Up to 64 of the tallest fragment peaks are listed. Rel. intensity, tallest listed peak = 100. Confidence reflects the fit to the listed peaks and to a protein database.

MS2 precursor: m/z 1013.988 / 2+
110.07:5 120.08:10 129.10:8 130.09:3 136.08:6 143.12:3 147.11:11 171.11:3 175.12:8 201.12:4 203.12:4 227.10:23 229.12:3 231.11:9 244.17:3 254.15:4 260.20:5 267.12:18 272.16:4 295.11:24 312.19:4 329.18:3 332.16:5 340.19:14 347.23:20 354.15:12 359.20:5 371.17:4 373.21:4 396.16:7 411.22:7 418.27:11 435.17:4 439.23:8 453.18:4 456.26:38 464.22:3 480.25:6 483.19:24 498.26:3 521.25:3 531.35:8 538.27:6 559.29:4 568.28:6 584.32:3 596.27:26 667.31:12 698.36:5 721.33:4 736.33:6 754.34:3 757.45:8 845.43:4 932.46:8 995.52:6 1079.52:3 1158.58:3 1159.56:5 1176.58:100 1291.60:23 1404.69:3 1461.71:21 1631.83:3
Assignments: 175.12 (y1 +R), 359.20 (y3 +PS), 456.26 (y4 +P), 584.32 (y5 +Q), 698.36 (y6 +N), 845.43 (y7 +F), 932.46 (y8 +S), 1079.52 (y9 +F), 1176.58 (y10 +P), 1291.60 (y11 +D), 1404.69 (y12 +I), 1461.71 (y13 +G), 1631.83 (y15 +GL), 295.11 (b2 +M(+15.99)F), 396.16 (b3 +T), 453.18 (b4 +G), 439.23 (y4-NH3), 1158.58 (y10-H2O), 1159.56 (y10-NH3), 231.11 (b2-CH4SO), 332.16 (b3-CH4SO), 435.17 (b4-H2O), 559.29 (b6-CH4SO), 267.12 (a2), 143.12 (int GL-CO), 171.11 (int GL), 201.12 (int ID-CO), 229.12 (int ID), 254.15 (int TGL-H2O), 272.16 (int TGL), 329.18 (int TGLG), 721.33 (int PFSFNQ), 120.08 (immonium F)
Shortlist:
1) M(+15.99)FTGLGIDPFSFNQPPSR [99%]
Molecular formula: C92H135N23O27S
Matched intensity: 57%
Bond coverage: 15 of 17
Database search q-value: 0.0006
Order not shown by the fragments: M1-F2, P16-S17

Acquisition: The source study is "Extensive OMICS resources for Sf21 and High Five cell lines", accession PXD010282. Species in the dataset: Spodoptera frugiperda and Trichoplusia ni. Sample conditions: strain: Sf21; material: cells; extract: tryptic peptides, high pH reversed-phase prefractionated; method: MaxQuant Andromeda peak list, HCD FTMS. Peptides were produced with trypsin as the protease. Where isotope peaks gave a fragment's charge, it was converted to its singly charged m/z.